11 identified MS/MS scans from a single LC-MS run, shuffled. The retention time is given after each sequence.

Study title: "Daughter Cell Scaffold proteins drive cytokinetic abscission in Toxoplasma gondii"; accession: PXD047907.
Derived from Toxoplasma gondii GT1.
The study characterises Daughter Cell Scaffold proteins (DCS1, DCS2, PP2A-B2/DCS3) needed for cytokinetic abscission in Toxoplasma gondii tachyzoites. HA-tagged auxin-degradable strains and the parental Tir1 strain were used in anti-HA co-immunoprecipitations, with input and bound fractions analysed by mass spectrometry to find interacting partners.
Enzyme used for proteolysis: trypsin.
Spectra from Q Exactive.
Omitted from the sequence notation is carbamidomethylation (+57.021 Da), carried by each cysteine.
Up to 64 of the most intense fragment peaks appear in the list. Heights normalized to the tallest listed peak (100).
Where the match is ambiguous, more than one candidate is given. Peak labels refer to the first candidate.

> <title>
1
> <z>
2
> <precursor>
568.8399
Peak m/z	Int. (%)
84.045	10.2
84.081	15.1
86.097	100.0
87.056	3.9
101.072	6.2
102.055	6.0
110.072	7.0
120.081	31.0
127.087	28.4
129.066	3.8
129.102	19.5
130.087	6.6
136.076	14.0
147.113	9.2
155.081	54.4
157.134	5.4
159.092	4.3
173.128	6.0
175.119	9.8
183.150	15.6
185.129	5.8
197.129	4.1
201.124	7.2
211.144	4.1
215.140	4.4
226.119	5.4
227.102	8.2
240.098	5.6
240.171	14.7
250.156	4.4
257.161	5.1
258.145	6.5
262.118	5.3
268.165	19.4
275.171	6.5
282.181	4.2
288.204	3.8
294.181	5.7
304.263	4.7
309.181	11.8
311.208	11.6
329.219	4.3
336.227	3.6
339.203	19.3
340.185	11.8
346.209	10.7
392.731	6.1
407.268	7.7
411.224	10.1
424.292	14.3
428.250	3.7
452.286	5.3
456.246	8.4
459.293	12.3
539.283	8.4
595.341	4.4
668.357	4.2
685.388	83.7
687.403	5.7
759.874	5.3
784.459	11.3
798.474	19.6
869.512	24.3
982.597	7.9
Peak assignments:
ion	m/z
immonium E-H2O	84.05
immonium K-NH3	84.08
immonium L/I	86.10
immonium Q	101.07
immonium E	102.06
a2	127.09
y1-H2O	129.10
y1-NH3	130.09
y1	147.11
b2	155.08
internal IA-CO	157.13
internal PI-CO	183.15
internal IA	185.13
internal PI	211.14
internal PE	227.10
a3	240.17
b3-H2O	250.16
y2-H2O	257.16
y2-NH3	258.15
b3	268.17
y2	275.17
internal PIA	282.18
a4	311.21
b4	339.20
internal LPE	340.19
y3	346.21
internal ALPE	411.22
a5	424.29
b5	452.29
y4	459.29
internal PELAQ	539.28
y6-NH3	668.36
y6	685.39
y7	798.47
y8	869.51
y9	982.60
Call: GPIALPELAQK (confidence 99%)
RT (min): 37.0

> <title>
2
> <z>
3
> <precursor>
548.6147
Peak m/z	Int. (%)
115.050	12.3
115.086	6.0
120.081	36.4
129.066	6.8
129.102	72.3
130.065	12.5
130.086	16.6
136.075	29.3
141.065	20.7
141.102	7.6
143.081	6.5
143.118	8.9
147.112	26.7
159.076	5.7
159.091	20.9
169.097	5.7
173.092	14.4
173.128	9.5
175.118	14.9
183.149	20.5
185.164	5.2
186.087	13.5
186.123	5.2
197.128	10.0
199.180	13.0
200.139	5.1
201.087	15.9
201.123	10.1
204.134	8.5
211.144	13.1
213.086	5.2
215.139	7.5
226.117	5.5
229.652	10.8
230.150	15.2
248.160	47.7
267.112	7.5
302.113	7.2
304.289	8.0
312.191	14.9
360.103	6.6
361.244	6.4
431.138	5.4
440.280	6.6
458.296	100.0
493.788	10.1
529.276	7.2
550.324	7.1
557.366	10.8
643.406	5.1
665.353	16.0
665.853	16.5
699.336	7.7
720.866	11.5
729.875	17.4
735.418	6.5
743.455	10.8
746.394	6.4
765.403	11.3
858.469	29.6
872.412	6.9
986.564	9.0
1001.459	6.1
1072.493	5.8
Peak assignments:
ion	m/z
b2	115.05
internal GA	129.07
y1-H2O	129.10
y1-NH3	130.09
y1	147.11
immonium W	159.09
internal AE-CO	173.09
internal PI-CO	183.15
b3	186.09
internal VP	197.13
internal AE	201.09
internal PI	211.14
internal IT	215.14
y4++	229.65
y2-H2O	230.15
y2	248.16
internal DW	302.11
internal PIT	312.19
internal EDD	360.10
y3	361.24
internal AEDD	431.14
y4	458.30
y8++	493.79
internal KDWV	529.28
y9++	550.32
y5	557.37
y11++	665.35
y11++ 13C	665.85
y12-H2O++	720.87
y12++	729.88
y7	858.47
y8	986.56
Call: GGAEDDLKDWVPITK (confidence 99%)
RT (min): 40.6

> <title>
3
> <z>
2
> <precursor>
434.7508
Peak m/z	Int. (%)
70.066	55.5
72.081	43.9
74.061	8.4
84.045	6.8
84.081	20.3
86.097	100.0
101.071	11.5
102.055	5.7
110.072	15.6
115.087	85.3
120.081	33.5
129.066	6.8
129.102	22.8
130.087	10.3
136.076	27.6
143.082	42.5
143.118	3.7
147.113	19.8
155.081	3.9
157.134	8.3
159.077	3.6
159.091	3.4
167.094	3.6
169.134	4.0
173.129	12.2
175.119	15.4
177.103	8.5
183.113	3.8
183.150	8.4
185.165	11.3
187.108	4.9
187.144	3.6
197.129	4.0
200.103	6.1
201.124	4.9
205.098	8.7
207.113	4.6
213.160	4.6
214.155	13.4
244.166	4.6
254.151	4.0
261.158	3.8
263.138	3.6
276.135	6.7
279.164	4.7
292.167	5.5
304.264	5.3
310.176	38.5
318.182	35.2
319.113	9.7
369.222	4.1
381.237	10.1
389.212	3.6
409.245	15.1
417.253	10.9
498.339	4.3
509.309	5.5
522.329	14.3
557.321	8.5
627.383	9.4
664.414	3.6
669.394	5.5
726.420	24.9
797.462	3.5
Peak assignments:
ion	m/z
immonium V	72.08
immonium K-NH3	84.08
immonium L/I	86.10
internal AG-CO	101.07
a2	115.09
immonium F	120.08
internal AG	129.07
y1-H2O	129.10
y1-NH3	130.09
immonium Y	136.08
b2	143.08
y1	147.11
internal GF-CO	177.10
internal LV-CO	185.17
b3	200.10
internal GF	205.10
internal LV	213.16
internal FL	261.16
internal VY	263.14
internal AGF	276.14
y2-H2O	292.17
y2	310.18
internal GFL	318.18
y3	409.25
internal GFLV	417.25
y4	522.33
y5	669.39
y6	726.42
y7	797.46
Call: AAGFLVYK (confidence 99%)
RT (min): 32.1

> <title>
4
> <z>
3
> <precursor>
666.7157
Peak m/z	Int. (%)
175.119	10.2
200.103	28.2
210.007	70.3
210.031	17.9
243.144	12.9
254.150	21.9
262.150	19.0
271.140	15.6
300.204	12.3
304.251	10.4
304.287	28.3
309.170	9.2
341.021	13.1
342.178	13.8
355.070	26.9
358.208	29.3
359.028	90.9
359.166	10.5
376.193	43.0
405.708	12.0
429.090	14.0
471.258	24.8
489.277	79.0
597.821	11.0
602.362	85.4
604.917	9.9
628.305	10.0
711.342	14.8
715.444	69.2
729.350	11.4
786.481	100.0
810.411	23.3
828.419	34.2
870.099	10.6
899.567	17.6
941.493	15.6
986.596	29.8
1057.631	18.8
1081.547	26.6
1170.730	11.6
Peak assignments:
ion	m/z
y1	175.12
b3	200.10
a4	243.14
y2	262.15
b4	271.14
b5	342.18
y3-NH3	359.17
y3	376.19
y4	489.28
y5	602.36
b8	628.31
b9-H2O	711.34
y6	715.44
b9	729.35
y7	786.48
b10-H2O	810.41
b10	828.42
y8	899.57
b11	941.49
y9	986.60
y10	1057.63
y11	1170.73
Call: AAGAASAQTVLASLALLLNSR (confidence 99%)
RT (min): 62.3

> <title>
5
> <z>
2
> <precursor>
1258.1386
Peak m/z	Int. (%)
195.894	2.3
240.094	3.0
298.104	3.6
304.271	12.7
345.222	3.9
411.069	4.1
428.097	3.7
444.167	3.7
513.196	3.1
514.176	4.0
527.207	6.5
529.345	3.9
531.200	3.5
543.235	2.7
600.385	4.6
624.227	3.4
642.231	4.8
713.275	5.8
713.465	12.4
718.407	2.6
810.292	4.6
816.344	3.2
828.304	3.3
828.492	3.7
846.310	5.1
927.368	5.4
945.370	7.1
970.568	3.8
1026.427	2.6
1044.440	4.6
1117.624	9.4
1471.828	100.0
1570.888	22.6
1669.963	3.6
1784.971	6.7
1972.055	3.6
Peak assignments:
ion	m/z
b3-H2O	298.10
y3	345.22
b4	444.17
b5-H2O	527.21
y5	529.35
y6	600.39
b6-H2O	642.23
b7-H2O	713.28
y7	713.47
b8-H2O	828.30
y8	828.49
b8	846.31
b9-H2O	927.37
b9	945.37
y10	970.57
b10-H2O	1026.43
b10	1044.44
y11	1117.62
y15	1471.83
y16	1570.89
y17	1669.96
y18	1784.97
Call: EGEQTDADVVPASVFAADLAALGLR (confidence 99%)
RT (min): 63.1

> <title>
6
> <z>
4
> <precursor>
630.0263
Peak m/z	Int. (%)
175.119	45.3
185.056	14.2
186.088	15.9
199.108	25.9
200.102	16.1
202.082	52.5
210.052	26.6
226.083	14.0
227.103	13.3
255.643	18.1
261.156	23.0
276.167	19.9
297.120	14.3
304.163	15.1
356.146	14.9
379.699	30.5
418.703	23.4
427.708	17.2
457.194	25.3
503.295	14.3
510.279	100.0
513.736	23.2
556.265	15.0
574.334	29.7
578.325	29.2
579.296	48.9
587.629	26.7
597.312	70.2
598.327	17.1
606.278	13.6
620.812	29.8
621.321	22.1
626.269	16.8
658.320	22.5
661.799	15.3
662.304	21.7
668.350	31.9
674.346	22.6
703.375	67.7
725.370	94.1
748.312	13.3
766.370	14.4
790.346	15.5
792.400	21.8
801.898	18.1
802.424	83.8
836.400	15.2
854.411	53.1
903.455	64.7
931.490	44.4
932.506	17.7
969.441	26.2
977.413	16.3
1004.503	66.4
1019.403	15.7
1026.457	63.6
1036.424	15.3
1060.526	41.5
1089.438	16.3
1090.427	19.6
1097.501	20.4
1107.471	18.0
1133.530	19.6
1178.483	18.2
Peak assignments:
ion	m/z
y1	175.12
b2-NH3	185.06
internal NA	186.09
internal AQ	200.10
b2	202.08
y4++	255.64
y2	276.17
y8-H2O++	418.70
y8++	427.71
y4	510.28
y10++	513.74
y5-H2O	579.30
y5	597.31
y12++	606.28
y13-NH3++	661.80
y13-NH3++ 13C	662.30
y6	668.35
y7	725.37
b6	748.31
y8-H2O	836.40
y8	854.41
y9	969.44
y10	1026.46
b10	1036.42
b11-H2O	1089.44
b11-NH3	1090.43
y11	1097.50
b12	1178.48
Call: SNFDFHSGGSAAQNAGDEGASPHTR (confidence 99%)
RT (min): 22.9

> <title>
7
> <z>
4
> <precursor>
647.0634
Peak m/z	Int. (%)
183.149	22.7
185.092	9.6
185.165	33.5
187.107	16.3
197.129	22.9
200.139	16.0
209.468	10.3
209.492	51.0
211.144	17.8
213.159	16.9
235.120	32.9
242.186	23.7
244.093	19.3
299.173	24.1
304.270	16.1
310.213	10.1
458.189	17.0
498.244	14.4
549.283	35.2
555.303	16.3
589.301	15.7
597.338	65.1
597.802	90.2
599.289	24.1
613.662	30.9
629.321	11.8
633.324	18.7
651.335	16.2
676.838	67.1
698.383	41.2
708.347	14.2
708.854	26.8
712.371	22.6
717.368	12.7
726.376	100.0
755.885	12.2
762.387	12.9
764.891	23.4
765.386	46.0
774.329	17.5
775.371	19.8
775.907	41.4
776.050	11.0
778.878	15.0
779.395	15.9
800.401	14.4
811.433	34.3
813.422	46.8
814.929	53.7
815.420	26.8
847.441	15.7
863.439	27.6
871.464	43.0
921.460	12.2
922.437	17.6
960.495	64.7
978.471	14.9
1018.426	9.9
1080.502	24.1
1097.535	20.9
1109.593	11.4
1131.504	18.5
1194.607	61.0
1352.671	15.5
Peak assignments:
ion	m/z
internal SP	185.09
internal VS	187.11
internal PH	235.12
b3-H2O	244.09
internal PSASD	458.19
y4	498.24
y9++	549.28
y10-NH3++	589.30
y10++	597.80
y5	599.29
y11++	633.32
y12++	676.84
y6	712.37
y13-H2O++	717.37
y13++	726.38
y23+++	775.37
y14++	775.91
y15++	811.43
y7	813.42
y8	960.50
y9-NH3	1080.50
y9	1097.54
y10	1194.61
y12	1352.67
Call: SSSPSASDSSAAVVSAPHFTLTGHER (confidence 99%)
RT (min): 30.5

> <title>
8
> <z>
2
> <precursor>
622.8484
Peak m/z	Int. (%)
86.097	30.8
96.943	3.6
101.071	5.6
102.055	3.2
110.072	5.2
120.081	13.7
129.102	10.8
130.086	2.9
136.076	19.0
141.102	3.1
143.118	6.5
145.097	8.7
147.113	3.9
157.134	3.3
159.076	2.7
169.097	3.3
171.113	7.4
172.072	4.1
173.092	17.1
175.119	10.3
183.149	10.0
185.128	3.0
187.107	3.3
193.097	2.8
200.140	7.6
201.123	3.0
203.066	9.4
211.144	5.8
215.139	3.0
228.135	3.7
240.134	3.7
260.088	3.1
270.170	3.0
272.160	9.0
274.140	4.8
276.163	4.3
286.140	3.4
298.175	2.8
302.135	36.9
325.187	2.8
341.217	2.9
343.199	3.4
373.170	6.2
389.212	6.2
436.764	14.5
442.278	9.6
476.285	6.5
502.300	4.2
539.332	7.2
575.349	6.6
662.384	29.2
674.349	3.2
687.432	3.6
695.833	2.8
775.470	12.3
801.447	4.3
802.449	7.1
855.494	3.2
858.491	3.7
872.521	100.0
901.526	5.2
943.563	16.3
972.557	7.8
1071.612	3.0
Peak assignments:
ion	m/z
immonium L/I	86.10
internal AP-CO	141.10
internal VA-CO	143.12
internal AP	169.10
internal VA	171.11
y1	175.12
internal PL-CO	183.15
internal SV	187.11
internal LS	201.12
b2	203.07
internal PL	211.14
internal TI	215.14
a3	274.14
internal DVA	286.14
internal PLS	298.18
b3	302.14
b4	373.17
y8++	436.76
y4	476.29
y5	575.35
y6	662.38
y7	775.47
y8-NH3	855.49
y8	872.52
y9	943.56
Call: SDVAPLSVSTIR (confidence 99%)
RT (min): 33.7

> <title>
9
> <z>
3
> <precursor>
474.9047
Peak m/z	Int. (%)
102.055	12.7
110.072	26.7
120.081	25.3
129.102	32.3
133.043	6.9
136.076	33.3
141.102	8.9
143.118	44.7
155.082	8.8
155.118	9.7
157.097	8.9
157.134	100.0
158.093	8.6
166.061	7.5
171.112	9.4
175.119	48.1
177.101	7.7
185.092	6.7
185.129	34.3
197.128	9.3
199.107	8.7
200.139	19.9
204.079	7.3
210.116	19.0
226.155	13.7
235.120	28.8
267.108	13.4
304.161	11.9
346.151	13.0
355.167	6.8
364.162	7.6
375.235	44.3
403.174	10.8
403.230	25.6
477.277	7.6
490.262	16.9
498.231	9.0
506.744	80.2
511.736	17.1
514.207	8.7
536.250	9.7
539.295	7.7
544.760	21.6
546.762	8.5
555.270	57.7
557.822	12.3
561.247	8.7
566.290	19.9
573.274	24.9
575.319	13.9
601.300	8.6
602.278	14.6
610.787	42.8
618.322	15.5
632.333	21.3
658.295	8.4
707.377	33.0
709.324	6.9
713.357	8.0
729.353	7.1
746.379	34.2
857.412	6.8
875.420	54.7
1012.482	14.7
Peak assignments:
ion	m/z
immonium E	102.06
immonium H	110.07
a2	157.13
y1-NH3	158.09
y1	175.12
b2	185.13
internal PH	235.12
internal HE	267.11
internal EPH-H2O	346.15
internal EPH	364.16
y3	375.24
y4	490.26
y8-NH3++	498.23
y8++	506.74
y9-NH3++	546.76
y9++	555.27
y5-NH3	601.30
y10-H2O++	610.79
y5	618.32
y6-NH3	729.35
y6	746.38
y7-H2O	857.41
y7	875.42
y8	1012.48
Call: ALEPHEQQDSLR (confidence 99%)
RT (min): 18.7

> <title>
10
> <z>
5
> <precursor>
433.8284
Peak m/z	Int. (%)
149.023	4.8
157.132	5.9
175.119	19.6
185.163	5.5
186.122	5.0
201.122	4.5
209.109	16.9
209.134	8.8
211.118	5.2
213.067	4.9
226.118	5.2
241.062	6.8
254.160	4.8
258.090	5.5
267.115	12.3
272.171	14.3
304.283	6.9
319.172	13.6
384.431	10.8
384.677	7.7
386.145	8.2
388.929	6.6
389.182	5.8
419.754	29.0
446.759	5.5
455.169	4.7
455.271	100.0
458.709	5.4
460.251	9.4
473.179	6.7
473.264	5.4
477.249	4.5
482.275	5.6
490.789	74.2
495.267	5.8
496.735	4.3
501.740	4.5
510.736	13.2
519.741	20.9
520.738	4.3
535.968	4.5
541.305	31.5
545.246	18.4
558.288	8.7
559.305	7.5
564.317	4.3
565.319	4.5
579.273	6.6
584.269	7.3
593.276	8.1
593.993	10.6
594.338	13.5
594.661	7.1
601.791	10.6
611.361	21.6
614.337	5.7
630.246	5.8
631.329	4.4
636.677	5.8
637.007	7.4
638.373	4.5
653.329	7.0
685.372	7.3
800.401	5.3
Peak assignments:
ion	m/z
y1	175.12
internal GK	186.12
internal PQ	226.12
y2-H2O	254.16
b2	258.09
y2	272.17
b3	386.15
internal PGSF	389.18
y8++	419.75
y9-NH3++	446.76
b4-H2O	455.17
y9++	455.27
b4	473.18
y10-NH3++	482.28
y10++	490.79
internal PRPGS	495.27
b10-H2O++	510.74
b10++	519.74
y16+++	541.31
b11-H2O++	584.27
b11++	593.28
y18+++	593.99
y6-NH3	594.34
y6	611.36
y19+++	636.68
y19+++ 13C	637.01
Call: CPQSAPRPGSFAAARPGGKPR (confidence 99%)
RT (min): 17.9

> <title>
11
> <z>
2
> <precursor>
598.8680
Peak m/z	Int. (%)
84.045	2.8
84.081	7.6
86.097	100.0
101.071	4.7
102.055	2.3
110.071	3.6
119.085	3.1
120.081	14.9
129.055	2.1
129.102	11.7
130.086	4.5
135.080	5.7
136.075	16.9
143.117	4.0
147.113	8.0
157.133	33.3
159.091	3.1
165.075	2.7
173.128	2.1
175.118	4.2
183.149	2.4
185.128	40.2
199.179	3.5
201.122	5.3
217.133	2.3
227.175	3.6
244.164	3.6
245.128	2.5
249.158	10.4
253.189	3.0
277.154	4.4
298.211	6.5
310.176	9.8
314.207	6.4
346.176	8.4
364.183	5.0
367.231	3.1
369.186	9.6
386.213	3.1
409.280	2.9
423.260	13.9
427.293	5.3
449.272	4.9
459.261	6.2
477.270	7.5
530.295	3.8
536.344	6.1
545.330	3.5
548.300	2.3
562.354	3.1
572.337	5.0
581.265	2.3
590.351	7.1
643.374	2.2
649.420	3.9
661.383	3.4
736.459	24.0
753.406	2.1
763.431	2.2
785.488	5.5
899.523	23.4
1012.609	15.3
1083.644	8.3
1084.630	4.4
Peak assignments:
ion	m/z
immonium K-NH3	84.08
immonium L/I	86.10
y1-H2O	129.10
y1-NH3	130.09
immonium Y	136.08
y1	147.11
a2	157.13
internal SL-CO	173.13
b2	185.13
internal LI-CO	199.18
internal SL	201.12
internal LI	227.18
internal LY-CO	249.16
internal LY	277.15
b3	298.21
y2	310.18
internal SLI	314.21
internal LYS-H2O	346.18
internal LYS	364.18
y3	423.26
internal SLIL	427.29
internal LYSL	477.27
b5-H2O	530.30
y4	536.34
p-NH3++	590.35
b6-H2O	643.37
y5	649.42
y6	736.46
y7	899.52
y8	1012.61
y9	1083.64
Call: IALYSLILYK (confidence 99%)
RT (min): 48.9